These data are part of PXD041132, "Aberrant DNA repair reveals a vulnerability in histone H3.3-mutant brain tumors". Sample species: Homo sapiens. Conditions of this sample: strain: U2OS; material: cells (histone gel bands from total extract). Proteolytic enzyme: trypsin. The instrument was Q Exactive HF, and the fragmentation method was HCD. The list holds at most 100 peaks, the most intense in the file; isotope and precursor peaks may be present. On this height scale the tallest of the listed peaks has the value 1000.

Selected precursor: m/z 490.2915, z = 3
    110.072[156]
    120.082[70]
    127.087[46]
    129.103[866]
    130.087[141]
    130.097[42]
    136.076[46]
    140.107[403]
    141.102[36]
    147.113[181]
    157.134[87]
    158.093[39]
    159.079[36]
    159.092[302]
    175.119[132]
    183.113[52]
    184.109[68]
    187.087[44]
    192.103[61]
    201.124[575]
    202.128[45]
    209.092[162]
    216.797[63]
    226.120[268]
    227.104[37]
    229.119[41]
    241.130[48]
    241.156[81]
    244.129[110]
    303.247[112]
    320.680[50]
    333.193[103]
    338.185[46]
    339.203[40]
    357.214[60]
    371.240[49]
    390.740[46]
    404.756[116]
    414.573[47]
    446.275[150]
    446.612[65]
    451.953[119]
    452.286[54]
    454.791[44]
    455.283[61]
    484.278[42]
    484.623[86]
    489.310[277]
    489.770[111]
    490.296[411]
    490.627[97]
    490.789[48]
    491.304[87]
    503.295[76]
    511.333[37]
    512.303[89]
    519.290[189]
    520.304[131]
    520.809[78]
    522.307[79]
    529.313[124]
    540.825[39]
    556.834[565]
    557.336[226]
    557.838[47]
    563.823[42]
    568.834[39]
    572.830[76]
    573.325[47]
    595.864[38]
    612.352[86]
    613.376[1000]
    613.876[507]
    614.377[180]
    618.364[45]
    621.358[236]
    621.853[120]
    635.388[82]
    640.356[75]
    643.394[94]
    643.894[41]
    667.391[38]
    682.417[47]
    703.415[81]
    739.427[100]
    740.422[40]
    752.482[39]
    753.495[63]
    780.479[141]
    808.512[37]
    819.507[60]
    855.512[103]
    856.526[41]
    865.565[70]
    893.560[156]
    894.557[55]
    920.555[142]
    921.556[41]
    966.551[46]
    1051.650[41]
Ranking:
  DKITRPGAK[+56.0262]LWK, probability 0.80
  other, probability 0.20
Neutral mass: 1467.853 Da
Fragment annotation:
- 129.103: y1-H2O
- 130.087: y1-NH3
- 147.113: y1
- 159.092: W immonium
- 226.120: b2-H2O
- 227.104: b2-NH3
- 244.129: b2
- 333.193: y2
- 339.203: b3-H2O
- 357.214: b3
- 371.240: ITR internal
- 446.275: y3
- 451.953: y11+++
- 452.286: y11+++ isotope
- 484.623: prec-NH3+++
- 490.296: prec+++
- 490.627: prec+++ isotope
- 503.295: b9-H2O++
- 512.303: b9++
- 556.834: y9++
- 557.336: y9++ isotope
- 557.838: y9++ 2nd isotope
- 613.376: y10++
- 613.876: y10++ isotope
- 614.377: y10++ 2nd isotope
- 855.512: y7